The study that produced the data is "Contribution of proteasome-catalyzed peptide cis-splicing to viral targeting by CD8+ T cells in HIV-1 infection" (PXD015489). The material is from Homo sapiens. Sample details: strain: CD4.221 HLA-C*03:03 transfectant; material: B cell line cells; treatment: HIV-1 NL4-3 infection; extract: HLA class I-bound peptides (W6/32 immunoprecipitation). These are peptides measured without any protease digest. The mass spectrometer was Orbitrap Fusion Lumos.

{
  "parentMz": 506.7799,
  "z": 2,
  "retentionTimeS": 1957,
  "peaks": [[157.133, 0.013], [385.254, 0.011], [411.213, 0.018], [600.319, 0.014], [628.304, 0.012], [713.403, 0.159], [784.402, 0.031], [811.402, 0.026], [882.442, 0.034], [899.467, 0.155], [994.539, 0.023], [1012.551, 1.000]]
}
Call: LADGRDRPL
Reliability: almost certain
Not ruled out: nothing close
Mods: none; Monoisotopic mass: 1011.5461 Da; Cleavages seen: 4 of 8; Protein: Signal-induced proliferation-associated 1-like protein 3 (SIPA1L3, O60292); Observed mass: 1011.545 Da; Residues the ladder does not order: A2-D3, G4-D6, P8-L9
What each peak is: 157.133 -> a2, 385.254 -> y3, 628.304 -> b6, 713.403 -> y6, 784.402 -> b7, 811.402 -> y7-NH3, 882.442 -> y8-NH3, 899.467 -> y8, 1012.551 -> precursor